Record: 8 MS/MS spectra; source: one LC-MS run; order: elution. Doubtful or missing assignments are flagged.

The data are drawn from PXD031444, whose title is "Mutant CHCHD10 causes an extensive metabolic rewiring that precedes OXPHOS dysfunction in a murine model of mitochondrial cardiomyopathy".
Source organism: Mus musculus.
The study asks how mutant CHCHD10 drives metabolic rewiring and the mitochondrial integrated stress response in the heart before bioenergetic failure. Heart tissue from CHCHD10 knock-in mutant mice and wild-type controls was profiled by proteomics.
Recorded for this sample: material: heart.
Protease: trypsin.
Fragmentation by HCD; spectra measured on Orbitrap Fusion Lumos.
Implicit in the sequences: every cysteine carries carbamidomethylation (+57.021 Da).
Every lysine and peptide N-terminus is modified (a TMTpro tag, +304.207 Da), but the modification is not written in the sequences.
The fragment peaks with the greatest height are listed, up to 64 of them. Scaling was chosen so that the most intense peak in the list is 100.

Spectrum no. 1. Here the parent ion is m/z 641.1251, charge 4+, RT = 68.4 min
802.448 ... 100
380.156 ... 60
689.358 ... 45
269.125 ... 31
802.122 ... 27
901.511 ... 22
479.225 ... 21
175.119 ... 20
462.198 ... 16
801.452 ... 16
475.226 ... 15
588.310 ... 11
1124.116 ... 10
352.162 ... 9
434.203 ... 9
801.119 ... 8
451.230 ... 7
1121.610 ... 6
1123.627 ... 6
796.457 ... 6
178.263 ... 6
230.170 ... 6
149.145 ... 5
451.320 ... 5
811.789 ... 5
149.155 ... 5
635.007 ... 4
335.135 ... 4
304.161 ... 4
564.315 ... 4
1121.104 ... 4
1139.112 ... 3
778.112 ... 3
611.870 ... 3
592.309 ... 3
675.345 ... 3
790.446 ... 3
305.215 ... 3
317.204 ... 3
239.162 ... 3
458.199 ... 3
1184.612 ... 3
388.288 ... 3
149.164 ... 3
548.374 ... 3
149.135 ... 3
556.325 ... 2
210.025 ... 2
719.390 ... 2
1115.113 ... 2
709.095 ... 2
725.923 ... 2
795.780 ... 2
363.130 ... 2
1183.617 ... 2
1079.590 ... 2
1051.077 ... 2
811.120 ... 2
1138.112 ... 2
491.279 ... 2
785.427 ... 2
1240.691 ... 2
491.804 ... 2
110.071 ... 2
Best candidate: GEVEAKVEELKFDR - probable, 90%
Theoretical neutral mass: 2560.4682 Da
Precursor error: +1.2 ppm
Share of listed intensity explained: 9%
Protein match: Protein HTATIP2 (Htatip2, Q9Z2G9)
Measured neutral mass: 2560.471 Da
Assignments:
802.448 ... 100 [?]
380.156 ... 60 [?]
689.358 ... 45 [?]
269.125 ... 31 [?]
802.122 ... 27 [?]
901.511 ... 22 [?]
479.225 ... 21 [?]
175.119 ... 20 [y1]
462.198 ... 16 [?]
801.452 ... 16 [?]
475.226 ... 15 [?]
588.310 ... 11 [?]
1124.116 ... 10 [?]
352.162 ... 9 [?]
434.203 ... 9 [?]
801.119 ... 8 [?]
451.230 ... 7 [?]
1121.610 ... 6 [?]
1123.627 ... 6 [?]
796.457 ... 6 [b13^3]
178.263 ... 6 [?]
230.170 ... 6 [?]
149.145 ... 5 [?]
451.320 ... 5 [?]
811.789 ... 5 [?]
149.155 ... 5 [?]
635.007 ... 4 [?]
335.135 ... 4 [?]
304.161 ... 4 [?]
564.315 ... 4 [?]
1121.104 ... 4 [?]
1139.112 ... 3 [?]
778.112 ... 3 [?]
611.870 ... 3 [b6^2]
592.309 ... 3 [?]
675.345 ... 3 [?]
790.446 ... 3 [b9^2]
305.215 ... 3 [cleaved tag]
317.204 ... 3 [?]
239.162 ... 3 [?]
458.199 ... 3 [?]
1184.612 ... 3 [?]
388.288 ... 3 [?]
149.164 ... 3 [?]
548.374 ... 3 [?]
149.135 ... 3 [?]
556.325 ... 2 [y6^2]
210.025 ... 2 [?]
719.390 ... 2 [b4]
1115.113 ... 2 [?]
709.095 ... 2 [b11^3]
725.923 ... 2 [b8^2]
795.780 ... 2 [?]
363.130 ... 2 [?]
1183.617 ... 2 [?]
1079.590 ... 2 [?]
1051.077 ... 2 [?]
811.120 ... 2 [?]
1138.112 ... 2 [?]
491.279 ... 2 [b2]
785.427 ... 2 [?]
1240.691 ... 2 [y7]
491.804 ... 2 [y5^2]
110.071 ... 2 [?]

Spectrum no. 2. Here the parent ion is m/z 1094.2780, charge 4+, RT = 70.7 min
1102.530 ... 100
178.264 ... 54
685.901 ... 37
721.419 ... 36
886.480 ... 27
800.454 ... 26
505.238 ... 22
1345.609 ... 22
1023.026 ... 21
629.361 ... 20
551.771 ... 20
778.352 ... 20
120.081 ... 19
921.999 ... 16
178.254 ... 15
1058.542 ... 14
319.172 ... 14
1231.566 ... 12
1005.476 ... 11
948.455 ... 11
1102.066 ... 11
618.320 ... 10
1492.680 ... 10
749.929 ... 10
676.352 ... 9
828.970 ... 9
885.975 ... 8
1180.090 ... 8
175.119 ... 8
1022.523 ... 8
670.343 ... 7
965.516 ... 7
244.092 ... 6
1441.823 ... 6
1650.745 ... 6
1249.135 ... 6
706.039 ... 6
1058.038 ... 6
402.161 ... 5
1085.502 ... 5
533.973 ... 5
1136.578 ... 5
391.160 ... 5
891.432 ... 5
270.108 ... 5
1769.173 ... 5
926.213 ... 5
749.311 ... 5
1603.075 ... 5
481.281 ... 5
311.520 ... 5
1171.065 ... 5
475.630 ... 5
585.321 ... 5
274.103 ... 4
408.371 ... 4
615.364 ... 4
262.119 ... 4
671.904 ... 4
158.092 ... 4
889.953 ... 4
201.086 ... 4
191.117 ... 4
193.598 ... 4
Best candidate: TKGCTTLAGTGDASDASSSFAESAFNEPGGLCIGESGR - confident, 99%
Theoretical neutral mass: 4373.0673 Da
Precursor error: +3.6 ppm
Share of listed intensity explained: 74%
Protein match: NHL repeat-containing protein 2 (Nhlrc2, Q8BZW8)
Measured neutral mass: 4373.083 Da
Assignments:
1102.530 ... 100 [y11]
178.264 ... 54 [?]
685.901 ... 37 [b7^2]
721.419 ... 36 [b8^2]
886.480 ... 27 [b12^2]
800.454 ... 26 [b10^2]
505.238 ... 22 [y5]
1345.609 ... 22 [y13]
1023.026 ... 21 [b15^2]
629.361 ... 20 [b6^2]
551.771 ... 20 [y11^2]
778.352 ... 20 [y7]
120.081 ... 19 [imm(F)]
921.999 ... 16 [b13^2]
178.254 ... 15 [?]
1058.542 ... 14 [b16^2]
319.172 ... 14 [y3]
1231.566 ... 12 [y12]
1005.476 ... 11 [y10]
948.455 ... 11 [y9]
1102.066 ... 11 [b17^2]
618.320 ... 10 [y6]
1492.680 ... 10 [y14]
749.929 ... 10 [b9^2]
676.352 ... 9 [?]
828.970 ... 9 [b11^2]
885.975 ... 8 [?]
1180.090 ... 8 [b19-H2O^2]
175.119 ... 8 [y1]
1022.523 ... 8 [?]
670.343 ... 7 [?]
965.516 ... 7 [b14^2]
244.092 ... 6 [internal NE]
1441.823 ... 6 [b8]
1650.745 ... 6 [y16]
1249.135 ... 6 [?]
706.039 ... 6 [?]
1058.038 ... 6 [?]
402.161 ... 5 [?]
1085.502 ... 5 [y11-NH3]
533.973 ... 5 [?]
1136.578 ... 5 [b18-H2O^2]
391.160 ... 5 [internal FNE]
891.432 ... 5 [y8]
270.108 ... 5 [?]
1769.173 ... 5 [?]
926.213 ... 5 [?]
749.311 ... 5 [?]
1603.075 ... 5 [?]
481.281 ... 5 [?]
311.520 ... 5 [?]
1171.065 ... 5 [?]
475.630 ... 5 [?]
585.321 ... 5 [?]
274.103 ... 4 [internal TGD]
408.371 ... 4 [?]
615.364 ... 4 [?]
262.119 ... 4 [internal FN]
671.904 ... 4 [?]
158.092 ... 4 [y1-NH3]
889.953 ... 4 [?]
201.086 ... 4 [internal AE]
191.117 ... 4 [?]
193.598 ... 4 [?]

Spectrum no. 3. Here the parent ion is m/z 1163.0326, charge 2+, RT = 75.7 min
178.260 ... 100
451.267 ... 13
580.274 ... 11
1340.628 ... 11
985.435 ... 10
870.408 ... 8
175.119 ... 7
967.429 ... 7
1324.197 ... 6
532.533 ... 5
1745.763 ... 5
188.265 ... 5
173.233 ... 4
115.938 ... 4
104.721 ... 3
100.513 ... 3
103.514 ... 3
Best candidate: CDNGFSPPSGYSWDYLR - probable, 90%
Theoretical neutral mass: 2324.0493 Da
Precursor error: +0.6 ppm
Share of listed intensity explained: 29%
Measured neutral mass: 2324.051 Da
Assignments:
178.260 ... 100 [?]
451.267 ... 13 [y3]
580.274 ... 11 [b2]
1340.628 ... 11 [y11]
985.435 ... 10 [b6]
870.408 ... 8 [?]
175.119 ... 7 [y1]
967.429 ... 7 [b6-H2O]
1324.197 ... 6 [?]
532.533 ... 5 [?]
1745.763 ... 5 [?]
188.265 ... 5 [?]
173.233 ... 4 [?]
115.938 ... 4 [?]
104.721 ... 3 [?]
100.513 ... 3 [?]
103.514 ... 3 [?]

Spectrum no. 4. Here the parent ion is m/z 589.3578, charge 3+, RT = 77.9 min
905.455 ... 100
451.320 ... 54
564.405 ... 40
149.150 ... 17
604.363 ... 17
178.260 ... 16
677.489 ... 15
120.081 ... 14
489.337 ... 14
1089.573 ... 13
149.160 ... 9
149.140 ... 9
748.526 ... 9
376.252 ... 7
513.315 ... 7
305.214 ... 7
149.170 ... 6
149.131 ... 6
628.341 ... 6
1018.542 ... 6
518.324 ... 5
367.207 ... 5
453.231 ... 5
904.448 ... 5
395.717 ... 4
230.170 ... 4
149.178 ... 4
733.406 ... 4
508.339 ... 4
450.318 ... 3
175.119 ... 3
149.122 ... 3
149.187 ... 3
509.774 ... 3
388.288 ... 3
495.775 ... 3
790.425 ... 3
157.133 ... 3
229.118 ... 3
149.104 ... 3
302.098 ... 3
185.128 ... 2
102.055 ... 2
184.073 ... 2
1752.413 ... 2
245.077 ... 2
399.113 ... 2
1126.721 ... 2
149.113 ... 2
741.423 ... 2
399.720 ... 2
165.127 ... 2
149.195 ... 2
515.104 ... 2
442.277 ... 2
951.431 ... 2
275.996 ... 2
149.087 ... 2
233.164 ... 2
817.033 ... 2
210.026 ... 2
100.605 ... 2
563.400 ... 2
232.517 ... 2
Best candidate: ALDEGDIALLK - confident, 99%
Theoretical neutral mass: 1765.0482 Da
Precursor error: +1.9 ppm
Share of listed intensity explained: 61%
Protein match: 26S proteasome regulatory subunit 7 (Psmc2, P46471)
Measured neutral mass: 1765.052 Da
Assignments:
905.455 ... 100 [b6]
451.320 ... 54 [y1]
564.405 ... 40 [y2]
149.150 ... 17 [?]
604.363 ... 17 [b3]
178.260 ... 16 [?]
677.489 ... 15 [y3]
120.081 ... 14 [?]
489.337 ... 14 [b2]
1089.573 ... 13 [b8]
149.160 ... 9 [?]
149.140 ... 9 [?]
748.526 ... 9 [y4]
376.252 ... 7 [b1]
513.315 ... 7 [?]
305.214 ... 7 [cleaved tag]
149.170 ... 6 [?]
149.131 ... 6 [?]
628.341 ... 6 [?]
1018.542 ... 6 [b7]
518.324 ... 5 [?]
367.207 ... 5 [?]
453.231 ... 5 [?]
904.448 ... 5 [?]
395.717 ... 4 [?]
230.170 ... 4 [?]
149.178 ... 4 [?]
733.406 ... 4 [b4]
508.339 ... 4 [?]
450.318 ... 3 [?]
175.119 ... 3 [?]
149.122 ... 3 [?]
149.187 ... 3 [?]
509.774 ... 3 [?]
388.288 ... 3 [?]
495.775 ... 3 [?]
790.425 ... 3 [b5]
157.133 ... 3 [internal IA-CO]
229.118 ... 3 [internal LD]
149.104 ... 3 [?]
302.098 ... 3 [internal DEG]
185.128 ... 2 [internal IA]
102.055 ... 2 [imm(E)]
184.073 ... 2 [?]
1752.413 ... 2 [?]
245.077 ... 2 [internal DE]
399.113 ... 2 [?]
1126.721 ... 2 [?]
149.113 ... 2 [?]
741.423 ... 2 [?]
399.720 ... 2 [?]
165.127 ... 2 [?]
149.195 ... 2 [?]
515.104 ... 2 [?]
442.277 ... 2 [?]
951.431 ... 2 [?]
275.996 ... 2 [?]
149.087 ... 2 [?]
233.164 ... 2 [?]
817.033 ... 2 [?]
210.026 ... 2 [?]
100.605 ... 2 [?]
563.400 ... 2 [?]
232.517 ... 2 [?]

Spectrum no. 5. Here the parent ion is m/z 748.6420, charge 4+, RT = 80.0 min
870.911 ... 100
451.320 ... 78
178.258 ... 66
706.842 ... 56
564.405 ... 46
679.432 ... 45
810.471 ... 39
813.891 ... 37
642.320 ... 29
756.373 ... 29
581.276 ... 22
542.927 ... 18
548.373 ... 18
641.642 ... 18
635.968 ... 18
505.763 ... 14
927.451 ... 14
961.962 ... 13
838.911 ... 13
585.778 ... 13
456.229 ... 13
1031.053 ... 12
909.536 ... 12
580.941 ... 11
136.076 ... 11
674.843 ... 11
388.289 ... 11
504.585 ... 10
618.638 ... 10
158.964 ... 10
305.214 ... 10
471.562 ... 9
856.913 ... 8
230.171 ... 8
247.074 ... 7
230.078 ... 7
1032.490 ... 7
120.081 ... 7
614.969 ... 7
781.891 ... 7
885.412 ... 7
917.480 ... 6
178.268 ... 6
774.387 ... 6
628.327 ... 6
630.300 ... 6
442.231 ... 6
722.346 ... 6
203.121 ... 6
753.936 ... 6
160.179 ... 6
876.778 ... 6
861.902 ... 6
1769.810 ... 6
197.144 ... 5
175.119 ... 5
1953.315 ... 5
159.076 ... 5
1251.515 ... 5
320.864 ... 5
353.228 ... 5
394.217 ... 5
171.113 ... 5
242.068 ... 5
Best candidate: AGGM(+15.99)HHVCIEVDNISAAVMDLK - confident, 99%
Theoretical neutral mass: 2990.5273 Da
Precursor error: +3.9 ppm
Share of listed intensity explained: 67%
Protein match: Methylmalonyl-CoA epimerase, mitochondrial (Mcee, Q9D1I5)
Measured neutral mass: 2990.539 Da
Assignments:
870.911 ... 100 [b13^2]
451.320 ... 78 [y1]
178.258 ... 66 [?]
706.842 ... 56 [b10^2]
564.405 ... 46 [y2]
679.432 ... 45 [y3]
810.471 ... 39 [y4]
813.891 ... 37 [b12^2]
642.320 ... 29 [b9^2]
756.373 ... 29 [b11^2]
581.276 ... 22 [b13^3+i]
542.927 ... 18 [b12^3]
548.373 ... 18 [?]
641.642 ... 18 [?]
635.968 ... 18 [?]
505.763 ... 14 [b7^2]
927.451 ... 14 [b14^2]
961.962 ... 13 [b15-H2O^2]
838.911 ... 13 [?]
585.778 ... 13 [b8^2]
456.229 ... 13 [b6^2]
1031.053 ... 12 [?]
909.536 ... 12 [y5]
580.941 ... 11 [b13^3]
136.076 ... 11 [?]
674.843 ... 11 [?]
388.289 ... 11 [?]
504.585 ... 10 [b11^3]
618.638 ... 10 [b14^3]
158.964 ... 10 [?]
305.214 ... 10 [cleaved tag]
471.562 ... 9 [b10^3]
856.913 ... 8 [?]
230.171 ... 8 [?]
247.074 ... 7 [internal MD]
230.078 ... 7 [internal DN]
1032.490 ... 7 [?]
120.081 ... 7 [?]
614.969 ... 7 [?]
781.891 ... 7 [?]
885.412 ... 7 [?]
917.480 ... 6 [?]
178.268 ... 6 [?]
774.387 ... 6 [b5]
628.327 ... 6 [?]
630.300 ... 6 [?]
442.231 ... 6 [internal VDNI]
722.346 ... 6 [?]
203.121 ... 6 [?]
753.936 ... 6 [?]
160.179 ... 6 [?]
876.778 ... 6 [?]
861.902 ... 6 [b13-H2O^2]
1769.810 ... 6 [?]
197.144 ... 5 [?]
175.119 ... 5 [?]
1953.315 ... 5 [?]
159.076 ... 5 [internal SA]
1251.515 ... 5 [?]
320.864 ... 5 [?]
353.228 ... 5 [?]
394.217 ... 5 [?]
171.113 ... 5 [internal AV]
242.068 ... 5 [?]

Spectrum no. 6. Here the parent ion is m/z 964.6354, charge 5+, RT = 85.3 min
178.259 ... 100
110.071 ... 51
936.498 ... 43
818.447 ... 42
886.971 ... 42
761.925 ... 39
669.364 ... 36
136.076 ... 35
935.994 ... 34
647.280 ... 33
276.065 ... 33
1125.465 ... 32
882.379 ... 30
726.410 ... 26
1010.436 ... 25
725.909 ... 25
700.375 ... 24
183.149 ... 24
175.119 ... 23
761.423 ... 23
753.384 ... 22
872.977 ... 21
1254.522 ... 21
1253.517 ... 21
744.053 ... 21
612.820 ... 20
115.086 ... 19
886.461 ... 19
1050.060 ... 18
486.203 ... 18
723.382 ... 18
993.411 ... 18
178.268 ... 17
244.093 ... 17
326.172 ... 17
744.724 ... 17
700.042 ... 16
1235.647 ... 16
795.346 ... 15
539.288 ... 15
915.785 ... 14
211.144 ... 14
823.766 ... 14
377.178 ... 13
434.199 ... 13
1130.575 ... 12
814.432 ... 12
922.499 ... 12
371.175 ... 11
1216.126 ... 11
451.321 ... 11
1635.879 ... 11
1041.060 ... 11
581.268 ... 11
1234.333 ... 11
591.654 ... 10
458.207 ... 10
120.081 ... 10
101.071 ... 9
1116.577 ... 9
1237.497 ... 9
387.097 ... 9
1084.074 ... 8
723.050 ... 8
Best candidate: AREGVMEFLLANHPLDCPICDQGGECDLQDQSM(+15.99)MFGSDR - possible, 45% or AREGVMEFLLANHPLDCPICDQGGECDLQDQSMM(+15.99)FGSDR - possible, 40%
Protein match: NADH-ubiquinone oxidoreductase 75 kDa subunit, mitochondrial (Ndufs1, Q91VD9)
Measured neutral mass: 4818.141 Da
Assignments (first sequence):
178.259 ... 100 [?]
110.071 ... 51 [imm(H)]
936.498 ... 43 [?]
818.447 ... 42 [b12^2]
886.971 ... 42 [b13^2]
761.925 ... 39 [b11^2+i]
669.364 ... 36 [b9^2]
136.076 ... 35 [?]
935.994 ... 34 [?]
647.280 ... 33 [?]
276.065 ... 33 [?]
1125.465 ... 32 [y10-CH4SO]
882.379 ... 30 [y8-CH4SO]
726.410 ... 26 [b10^2+i]
1010.436 ... 25 [y9-CH4SO]
725.909 ... 25 [b10^2]
700.375 ... 24 [b16^3+i]
183.149 ... 24 [?]
175.119 ... 23 [y1]
761.423 ... 23 [b11^2]
753.384 ... 22 [b17^3]
872.977 ... 21 [?]
1254.522 ... 21 [y11-CH4SO+i]
1253.517 ... 21 [y11-CH4SO]
744.053 ... 21 [?]
612.820 ... 20 [b8^2]
115.086 ... 19 [?]
886.461 ... 19 [?]
1050.060 ... 18 [?]
486.203 ... 18 [internal PLDC]
723.382 ... 18 [?]
993.411 ... 18 [?]
178.268 ... 17 [?]
244.093 ... 17 [internal GGE]
326.172 ... 17 [internal PLD]
744.724 ... 17 [?]
700.042 ... 16 [b16^3]
1235.647 ... 16 [?]
795.346 ... 15 [y7-CH4SO]
539.288 ... 15 [b7^2]
915.785 ... 14 [?]
211.144 ... 14 [?]
823.766 ... 14 [?]
377.178 ... 13 [y3]
434.199 ... 13 [y4]
1130.575 ... 12 [?]
814.432 ... 12 [?]
922.499 ... 12 [?]
371.175 ... 11 [internal CPI]
1216.126 ... 11 [?]
451.321 ... 11 [?]
1635.879 ... 11 [b12]
1041.060 ... 11 [?]
581.268 ... 11 [y5]
1234.333 ... 11 [?]
591.654 ... 10 [b13^3]
458.207 ... 10 [?]
120.081 ... 10 [imm(F)]
101.071 ... 9 [imm(Q)]
1116.577 ... 9 [?]
1237.497 ... 9 [?]
387.097 ... 9 [?]
1084.074 ... 8 [?]
723.050 ... 8 [?]

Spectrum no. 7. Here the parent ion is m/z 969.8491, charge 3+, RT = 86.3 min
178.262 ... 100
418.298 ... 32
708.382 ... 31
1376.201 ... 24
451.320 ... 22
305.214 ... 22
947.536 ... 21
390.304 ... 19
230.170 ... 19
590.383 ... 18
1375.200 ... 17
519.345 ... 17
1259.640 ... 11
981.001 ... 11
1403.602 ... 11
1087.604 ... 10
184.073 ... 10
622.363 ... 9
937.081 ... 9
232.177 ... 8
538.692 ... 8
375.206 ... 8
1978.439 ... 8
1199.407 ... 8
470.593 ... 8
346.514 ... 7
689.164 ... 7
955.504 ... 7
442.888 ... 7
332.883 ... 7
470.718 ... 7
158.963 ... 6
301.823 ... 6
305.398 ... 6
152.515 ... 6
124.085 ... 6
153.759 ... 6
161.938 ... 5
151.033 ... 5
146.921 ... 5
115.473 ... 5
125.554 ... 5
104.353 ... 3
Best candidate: ITALEDISTEDGDRLYSLCK - probable, 90%
Theoretical neutral mass: 2906.5192 Da
Precursor error: +2.1 ppm
Share of listed intensity explained: 37%
Protein match: Centromere/kinetochore protein zw10 homolog (Zw10, O54692)
Measured neutral mass: 2906.525 Da
Assignments:
178.262 ... 100 [?]
418.298 ... 32 [b1]
708.382 ... 31 [y9^2]
1376.201 ... 24 [?]
451.320 ... 22 [y1]
305.214 ... 22 [cleaved tag]
947.536 ... 21 [b6]
390.304 ... 19 [a1]
230.170 ... 19 [?]
590.383 ... 18 [b3]
1375.200 ... 17 [?]
519.345 ... 17 [b2]
1259.640 ... 11 [?]
981.001 ... 11 [y14^2]
1403.602 ... 11 [?]
1087.604 ... 10 [y6]
184.073 ... 10 [?]
622.363 ... 9 [y7^2]
937.081 ... 9 [?]
232.177 ... 8 [?]
538.692 ... 8 [?]
375.206 ... 8 [?]
1978.439 ... 8 [?]
1199.407 ... 8 [?]
470.593 ... 8 [?]
346.514 ... 7 [?]
689.164 ... 7 [?]
955.504 ... 7 [?]
442.888 ... 7 [?]
332.883 ... 7 [?]
470.718 ... 7 [?]
158.963 ... 6 [?]
301.823 ... 6 [?]
305.398 ... 6 [?]
152.515 ... 6 [?]
124.085 ... 6 [?]
153.759 ... 6 [?]
161.938 ... 5 [?]
151.033 ... 5 [?]
146.921 ... 5 [?]
115.473 ... 5 [?]
125.554 ... 5 [?]
104.353 ... 3 [?]

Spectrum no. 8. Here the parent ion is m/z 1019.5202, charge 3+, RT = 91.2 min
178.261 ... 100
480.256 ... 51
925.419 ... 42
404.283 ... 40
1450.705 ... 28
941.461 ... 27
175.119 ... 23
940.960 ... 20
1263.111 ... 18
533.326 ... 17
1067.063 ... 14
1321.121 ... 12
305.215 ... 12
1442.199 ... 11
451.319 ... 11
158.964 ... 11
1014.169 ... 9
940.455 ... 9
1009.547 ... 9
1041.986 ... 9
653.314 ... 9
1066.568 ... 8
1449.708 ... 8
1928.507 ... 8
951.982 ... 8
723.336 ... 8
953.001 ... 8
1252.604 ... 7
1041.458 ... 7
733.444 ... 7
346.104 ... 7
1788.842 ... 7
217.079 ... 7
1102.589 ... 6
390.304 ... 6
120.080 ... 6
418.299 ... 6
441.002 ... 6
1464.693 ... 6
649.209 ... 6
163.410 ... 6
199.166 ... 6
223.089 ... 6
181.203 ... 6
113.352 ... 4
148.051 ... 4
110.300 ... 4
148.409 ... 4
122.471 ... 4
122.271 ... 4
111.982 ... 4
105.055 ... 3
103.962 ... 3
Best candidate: IDSLLESDRQQSQVLDAMQDSFAR - probable, 90%
Theoretical neutral mass: 3055.5205 Da
Precursor error: +6.0 ppm
Share of listed intensity explained: 39%
Protein match: Clusterin (Clu, Q06890)
Measured neutral mass: 3055.539 Da
Assignments:
178.261 ... 100 [?]
480.256 ... 51 [y4]
925.419 ... 42 [y8]
404.283 ... 40 [?]
1450.705 ... 28 [?]
941.461 ... 27 [y16^2+2i]
175.119 ... 23 [y1]
940.960 ... 20 [y16^2+i]
1263.111 ... 18 [?]
533.326 ... 17 [b2]
1067.063 ... 14 [b16^2+i]
1321.121 ... 12 [?]
305.215 ... 12 [cleaved tag]
1442.199 ... 11 [?]
451.319 ... 11 [?]
158.964 ... 11 [?]
1014.169 ... 9 [?]
940.455 ... 9 [y16^2]
1009.547 ... 9 [?]
1041.986 ... 9 [?]
653.314 ... 9 [?]
1066.568 ... 8 [b16^2]
1449.708 ... 8 [?]
1928.507 ... 8 [?]
951.982 ... 8 [?]
723.336 ... 8 [y6]
953.001 ... 8 [?]
1252.604 ... 7 [y11]
1041.458 ... 7 [?]
733.444 ... 7 [b4]
346.104 ... 7 [?]
1788.842 ... 7 [?]
217.079 ... 7 [?]
1102.589 ... 6 [?]
390.304 ... 6 [a1]
120.080 ... 6 [imm(F)]
418.299 ... 6 [b1]
441.002 ... 6 [?]
1464.693 ... 6 [?]
649.209 ... 6 [?]
163.410 ... 6 [?]
199.166 ... 6 [?]
223.089 ... 6 [?]
181.203 ... 6 [?]
113.352 ... 4 [?]
148.051 ... 4 [?]
110.300 ... 4 [?]
148.409 ... 4 [?]
122.471 ... 4 [?]
122.271 ... 4 [?]
111.982 ... 4 [?]
105.055 ... 3 [?]
103.962 ... 3 [?]